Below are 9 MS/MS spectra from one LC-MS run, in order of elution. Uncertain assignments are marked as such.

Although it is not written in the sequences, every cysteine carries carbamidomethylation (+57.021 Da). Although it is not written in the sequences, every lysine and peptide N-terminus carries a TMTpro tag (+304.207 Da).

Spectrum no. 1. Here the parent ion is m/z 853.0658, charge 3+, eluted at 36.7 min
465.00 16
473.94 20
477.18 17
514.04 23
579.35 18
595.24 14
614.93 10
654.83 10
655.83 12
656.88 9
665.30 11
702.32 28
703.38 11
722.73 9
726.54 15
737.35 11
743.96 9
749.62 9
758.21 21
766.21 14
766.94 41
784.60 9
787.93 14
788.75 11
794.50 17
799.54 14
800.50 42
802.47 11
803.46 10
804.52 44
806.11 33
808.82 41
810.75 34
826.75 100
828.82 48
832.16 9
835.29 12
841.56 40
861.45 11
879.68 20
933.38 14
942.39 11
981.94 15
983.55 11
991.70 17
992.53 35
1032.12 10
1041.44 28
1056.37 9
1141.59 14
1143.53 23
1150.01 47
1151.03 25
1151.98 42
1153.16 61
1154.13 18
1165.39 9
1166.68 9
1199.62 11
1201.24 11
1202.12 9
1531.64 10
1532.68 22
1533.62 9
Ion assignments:
595.24 → y(5)
861.45 → y(7) +HE
806.11 → y(13)²⁺
1041.44 → y(17)²⁺
477.18 → b(2) +GD
473.94 → b(6)²⁺
981.94 → b(14)²⁺
737.35 → b(16)³⁺ +VF
766.21 → b(17)³⁺ +S
702.32 → b(4)-H2O
799.54 → b(5)-H2O
614.93 → y(9)²⁺ or b(9)²⁺
665.30 → y(10)²⁺ or b(10)²⁺
758.21 → y(12)²⁺ or b(11)²⁺
Top candidate: GDRSPEPGQTWT[+79.9663]HEVFSSR [toss-up]; alternatively GDRS[+79.9663]PEPGQTWTHEVFSSR [toss-up]; alternatively GDRSPEPGQT[+79.9663]WTHEVFSSR [long shot]

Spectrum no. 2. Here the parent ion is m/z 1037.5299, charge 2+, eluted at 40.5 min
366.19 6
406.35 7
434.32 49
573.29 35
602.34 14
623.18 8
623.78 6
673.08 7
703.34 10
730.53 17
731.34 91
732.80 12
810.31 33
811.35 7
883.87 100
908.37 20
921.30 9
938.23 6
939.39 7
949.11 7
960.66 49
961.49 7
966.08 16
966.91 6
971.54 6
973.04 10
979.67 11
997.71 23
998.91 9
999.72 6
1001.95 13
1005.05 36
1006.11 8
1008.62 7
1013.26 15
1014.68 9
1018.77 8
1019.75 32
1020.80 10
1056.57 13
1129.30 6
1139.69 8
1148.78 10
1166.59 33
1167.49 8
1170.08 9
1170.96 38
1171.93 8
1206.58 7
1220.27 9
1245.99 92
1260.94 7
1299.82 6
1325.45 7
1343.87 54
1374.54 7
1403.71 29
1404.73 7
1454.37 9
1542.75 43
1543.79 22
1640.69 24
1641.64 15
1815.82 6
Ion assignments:
573.29 → y(5)
908.37 → y(8) +PAS[+79.9663]
1343.87 → y(12)
1640.69 → y(15) +PAE
434.32 → b(1) +E
602.34 → b(3) +PA
731.34 → b(4) +E
1166.59 → b(8)
1542.75 → y(15)-H3PO4
1403.71 → b(11)-H3PO4
406.35 → a(1)
703.34 → a(4)
810.31 → y(8)-H3PO4 or b(5)-H2O
1167.49 → b(8) M+1
1404.73 → b(11)-H3PO4 M+1
1641.64 → y(15) M+1
Top candidate: EPAEPPLQPAS[+79.9663]PTLSR [near certain]
Elemental formula: C82[13C]7H146N21[15N]2O31P; Calculated monoisotopic mass: 2073.0468 Da; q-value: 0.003

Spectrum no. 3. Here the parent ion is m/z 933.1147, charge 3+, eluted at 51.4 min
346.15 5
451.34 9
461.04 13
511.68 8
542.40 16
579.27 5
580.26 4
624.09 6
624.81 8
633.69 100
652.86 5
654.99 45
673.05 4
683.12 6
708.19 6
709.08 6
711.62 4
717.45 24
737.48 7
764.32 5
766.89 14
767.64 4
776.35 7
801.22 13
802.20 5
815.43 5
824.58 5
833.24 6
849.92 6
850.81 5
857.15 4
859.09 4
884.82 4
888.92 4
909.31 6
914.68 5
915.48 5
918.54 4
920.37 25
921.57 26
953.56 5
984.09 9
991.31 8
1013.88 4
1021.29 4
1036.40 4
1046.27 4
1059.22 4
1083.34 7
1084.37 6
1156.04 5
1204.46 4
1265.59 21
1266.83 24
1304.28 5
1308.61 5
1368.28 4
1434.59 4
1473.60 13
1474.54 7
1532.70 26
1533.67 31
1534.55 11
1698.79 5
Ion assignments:
451.34 → y(1) +K
579.27 → y(2) +Q
920.37 → y(5) +PDE
1265.59 → y(8) +PFT
633.69 → y(8)²⁺
683.12 → y(9)²⁺ +V
1046.27 → b(7)
652.86 → b(9)²⁺ +EE
717.45 → b(10)²⁺ +E
1532.70 → b(11) +V
815.43 → b(12)²⁺ +P
888.92 → b(13)²⁺ +F
1434.59 → b(11)-H3PO4
1036.40 → b(16)-H2O²⁺
461.04 → y(5)²⁺ or b(2)-H2O
1533.67 → b(11) M+1
Top candidate: SSIS[+79.9663]GTEEEEVPFTPDEQK [long shot]; alternatively SS[+79.9663]ISGTEEEEVPFTPDEQK [long shot]; alternatively S[+79.9663]SISGTEEEEVPFTPDEQK [long shot]; alternatively SSISGT[+79.9663]EEEEVPFTPDEQK [long shot]

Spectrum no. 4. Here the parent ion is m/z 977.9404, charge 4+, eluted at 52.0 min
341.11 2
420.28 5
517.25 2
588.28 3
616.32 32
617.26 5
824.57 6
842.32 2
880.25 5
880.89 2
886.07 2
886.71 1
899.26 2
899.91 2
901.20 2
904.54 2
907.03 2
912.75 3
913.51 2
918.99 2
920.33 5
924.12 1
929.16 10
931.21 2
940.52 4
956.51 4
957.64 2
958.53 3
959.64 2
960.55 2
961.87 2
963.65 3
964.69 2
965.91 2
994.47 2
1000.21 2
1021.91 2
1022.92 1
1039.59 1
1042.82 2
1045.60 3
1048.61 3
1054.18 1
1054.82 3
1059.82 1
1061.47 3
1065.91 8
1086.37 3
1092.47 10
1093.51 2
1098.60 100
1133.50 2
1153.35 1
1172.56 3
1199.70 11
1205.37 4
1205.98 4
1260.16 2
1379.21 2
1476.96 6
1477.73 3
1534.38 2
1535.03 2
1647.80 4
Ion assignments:
1172.56 → y(10)
1476.96 → y(25)²⁺
1065.91 → y(27)³⁺ +QD
420.28 → b(1) +D
616.32 → b(3) +PV
956.51 → b(6) +PQD
1205.37 → b(29)³⁺
824.57 → b(5)-NH3
880.25 → b(21)-H3PO4³⁺
588.28 → a(3)
1092.47 → y(28)-H2O³⁺ or y(28)-NH3³⁺
1098.60 → y(28)³⁺ or y(29)-H3PO4³⁺
617.26 → b(3) M+1
957.64 → b(6) M+1
Top candidate: DPVPQDPT[+79.9663]PQNLACHHSQESLTSQESEDTYL isolated at M+1 [toss-up]; alternatively DPVPQDPTPQNLACHHS[+79.9663]QESLTSQESEDTYL isolated at M+1 [long shot]; alternatively DPVPQDPTPQNLACHHSQES[+79.9663]LTSQESEDTYL isolated at M+1 [long shot]; alternatively DPVPQDPTPQNLACHHSQESLTS[+79.9663]QESEDTYL isolated at M+1 [long shot]

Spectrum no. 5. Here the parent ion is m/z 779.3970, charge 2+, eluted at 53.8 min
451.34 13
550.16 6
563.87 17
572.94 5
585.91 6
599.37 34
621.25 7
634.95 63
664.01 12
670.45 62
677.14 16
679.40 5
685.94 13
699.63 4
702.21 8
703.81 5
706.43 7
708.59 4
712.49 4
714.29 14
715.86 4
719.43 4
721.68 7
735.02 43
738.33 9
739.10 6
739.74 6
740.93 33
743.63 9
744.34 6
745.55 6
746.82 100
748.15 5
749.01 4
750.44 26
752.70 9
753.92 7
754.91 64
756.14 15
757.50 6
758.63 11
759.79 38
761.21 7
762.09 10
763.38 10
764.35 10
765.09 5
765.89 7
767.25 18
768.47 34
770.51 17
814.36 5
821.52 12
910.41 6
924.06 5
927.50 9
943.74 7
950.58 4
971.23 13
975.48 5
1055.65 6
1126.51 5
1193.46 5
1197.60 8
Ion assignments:
744.34 → y(8)
814.36 → b(4)
927.50 → b(5) +L
1055.65 → b(6) +Q
1126.51 → b(7) +A
1197.60 → b(8) +A
910.41 → b(5)-NH3
770.51 → p-H2O²⁺
Top candidate: ST[+79.9663]QLLQAAAAEA [toss-up]; alternatively S[+79.9663]TQLLQAAAAEA [long shot]

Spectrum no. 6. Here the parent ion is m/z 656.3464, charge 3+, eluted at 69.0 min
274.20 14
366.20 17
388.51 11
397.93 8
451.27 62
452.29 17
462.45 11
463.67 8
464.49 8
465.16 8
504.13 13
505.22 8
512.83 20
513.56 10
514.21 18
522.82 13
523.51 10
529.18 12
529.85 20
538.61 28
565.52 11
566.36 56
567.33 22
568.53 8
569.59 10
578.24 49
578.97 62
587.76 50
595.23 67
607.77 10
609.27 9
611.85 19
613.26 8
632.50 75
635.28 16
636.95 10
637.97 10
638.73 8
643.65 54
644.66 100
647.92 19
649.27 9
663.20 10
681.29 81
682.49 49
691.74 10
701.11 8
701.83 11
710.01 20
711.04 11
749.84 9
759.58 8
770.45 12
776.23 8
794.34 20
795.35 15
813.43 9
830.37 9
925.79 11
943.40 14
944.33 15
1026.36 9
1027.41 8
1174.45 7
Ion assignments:
451.27 → y(1) +K
566.36 → y(2) +D
681.29 → y(3) +D
794.34 → y(4) +L
397.93 → y(4)²⁺
512.83 → y(6)²⁺ +TE
569.59 → y(7)²⁺ +L
830.37 → b(5)
943.40 → b(6) +L
522.82 → b(7)²⁺ +T
587.76 → b(8)²⁺ +E
643.65 → b(9)²⁺ +L
578.24 → b(8)-H2O²⁺
595.23 → b(9)-H3PO4²⁺
710.01 → b(11)-H3PO4²⁺
749.84 → b(11)-H2O²⁺
452.29 → y(1) M+1
567.33 → y(2) M+1
Top candidate: SLS[+79.9663]GTLTELDDK [toss-up]; alternatively SLSGT[+79.9663]LTELDDK [long shot]; alternatively S[+79.9663]LSGTLTELDDK [long shot]

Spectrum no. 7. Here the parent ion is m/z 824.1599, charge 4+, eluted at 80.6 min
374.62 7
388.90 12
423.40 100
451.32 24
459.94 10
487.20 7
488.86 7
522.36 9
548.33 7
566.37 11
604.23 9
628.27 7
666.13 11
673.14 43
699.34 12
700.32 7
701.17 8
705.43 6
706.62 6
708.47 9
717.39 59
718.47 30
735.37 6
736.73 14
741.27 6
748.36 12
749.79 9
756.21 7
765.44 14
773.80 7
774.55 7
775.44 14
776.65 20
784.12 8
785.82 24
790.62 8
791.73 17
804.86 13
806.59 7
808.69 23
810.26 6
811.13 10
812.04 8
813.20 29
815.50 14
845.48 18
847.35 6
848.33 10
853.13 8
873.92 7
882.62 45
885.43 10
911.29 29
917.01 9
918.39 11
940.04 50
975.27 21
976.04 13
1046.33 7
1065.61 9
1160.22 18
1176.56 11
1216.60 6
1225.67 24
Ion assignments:
451.32 → y(1) +K
566.37 → y(2) +D
776.65 → y(4) +PL
388.90 → y(4)²⁺
790.62 → y(11)²⁺
882.62 → y(13)²⁺ +PS
911.29 → y(14)²⁺ +G
975.27 → y(16)²⁺ +AG
604.23 → b(3) +EGL
717.39 → b(4) +L
885.43 → b(6) +PA
673.14 → b(10)²⁺
765.44 → b(13)²⁺ +AGG
548.33 → y(2)-H2O
845.48 → y(5)-H3PO4
423.40 → y(5)-H3PO4²⁺
741.27 → y(11)-H3PO4²⁺
699.34 → b(4)-H2O
718.47 → b(4) M+1
Top candidate: EGLLPASDQEAGGPSDIFSSSS[+79.9663]PLDK isolated at M+1 [likely]; alternatively EGLLPASDQEAGGPSDIFS[+79.9663]SSSPLDK isolated at M+1 [long shot]; alternatively EGLLPASDQEAGGPSDIFSS[+79.9663]SSPLDK isolated at M+1 [long shot]; alternatively EGLLPASDQEAGGPSDIFSSS[+79.9663]SPLDK isolated at M+1 [long shot]

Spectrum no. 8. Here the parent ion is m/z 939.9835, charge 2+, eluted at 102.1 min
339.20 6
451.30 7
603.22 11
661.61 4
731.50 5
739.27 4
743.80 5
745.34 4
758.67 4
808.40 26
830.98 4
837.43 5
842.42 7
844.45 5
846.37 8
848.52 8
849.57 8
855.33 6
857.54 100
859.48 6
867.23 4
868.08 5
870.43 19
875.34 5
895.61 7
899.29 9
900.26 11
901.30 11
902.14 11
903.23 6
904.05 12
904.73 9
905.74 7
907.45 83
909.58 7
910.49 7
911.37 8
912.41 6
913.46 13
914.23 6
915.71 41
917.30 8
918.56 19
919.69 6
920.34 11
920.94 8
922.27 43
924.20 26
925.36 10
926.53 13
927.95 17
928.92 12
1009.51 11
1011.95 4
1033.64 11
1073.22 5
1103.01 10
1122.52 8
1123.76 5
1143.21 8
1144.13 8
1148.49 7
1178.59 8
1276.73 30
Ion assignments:
603.22 → y(5)
731.50 → y(6) +Q
846.37 → y(7) +D
1009.51 → y(8) +Y
1122.52 → y(9) +L
870.43 → b(5)
1033.64 → b(6) +Y
1148.49 → b(7) +D
1276.73 → b(8) +Q
739.27 → b(4)-H2O
1178.59 → b(8)-H3PO4
842.42 → a(5)
Top candidate: SAT[+79.9663]LLYDQPLQVF [toss-up]; alternatively S[+79.9663]ATLLYDQPLQVF [long shot]

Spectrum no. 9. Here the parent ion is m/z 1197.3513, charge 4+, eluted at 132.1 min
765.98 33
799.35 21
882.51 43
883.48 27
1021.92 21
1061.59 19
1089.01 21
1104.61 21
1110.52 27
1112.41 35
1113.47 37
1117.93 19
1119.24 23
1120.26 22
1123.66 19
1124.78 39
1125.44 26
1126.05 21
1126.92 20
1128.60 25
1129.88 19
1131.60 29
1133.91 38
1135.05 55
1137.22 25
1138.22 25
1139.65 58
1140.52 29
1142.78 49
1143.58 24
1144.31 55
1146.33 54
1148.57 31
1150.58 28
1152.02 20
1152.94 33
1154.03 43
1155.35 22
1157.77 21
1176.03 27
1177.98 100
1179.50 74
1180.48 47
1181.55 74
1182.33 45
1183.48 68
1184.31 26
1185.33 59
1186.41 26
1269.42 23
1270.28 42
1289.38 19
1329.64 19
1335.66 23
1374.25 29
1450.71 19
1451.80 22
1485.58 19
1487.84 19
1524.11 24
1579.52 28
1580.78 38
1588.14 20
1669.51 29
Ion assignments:
1329.64 → y(8)
1124.78 → y(15)²⁺
882.51 → y(19)³⁺
1128.60 → b(17)²⁺
1177.98 → b(18)²⁺ +V
1270.28 → b(20)²⁺ +AI
Top candidate: MS[+79.9663]GLVQGM[+15.9949]SVS[+79.9663]AS[+79.9663]VFTLVAIAVERFRCIVHPFREK [long shot]; alternatively MS[+79.9663]GLVQGM[+15.9949]S[+79.9663]VSAS[+79.9663]VFTLVAIAVERFRCIVHPFREK [long shot]; alternatively MS[+79.9663]GLVQGM[+15.9949]S[+79.9663]VS[+79.9663]ASVFTLVAIAVERFRCIVHPFREK [long shot]; alternatively M[+15.9949]S[+79.9663]GLVQGMSVS[+79.9663]ASVFT[+79.9663]LVAIAVERFRCIVHPFREK [long shot]

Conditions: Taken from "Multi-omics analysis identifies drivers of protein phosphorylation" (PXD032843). In terms of species, the sample is from Mus musculus. Sample conditions: strain: Collaborative Cross strains (mixed in multiplex); material: kidney; treatment: fasted 6 hours; extract: Fe-NTA phosphopeptide enrichment; multiplexed samples: male and female mice of 58 Collaborative Cross strains plus pooled reference. The sample was digested using Lys-C. The fragments were produced by CID. MS2 resolution: low (0.5 m/z tolerance).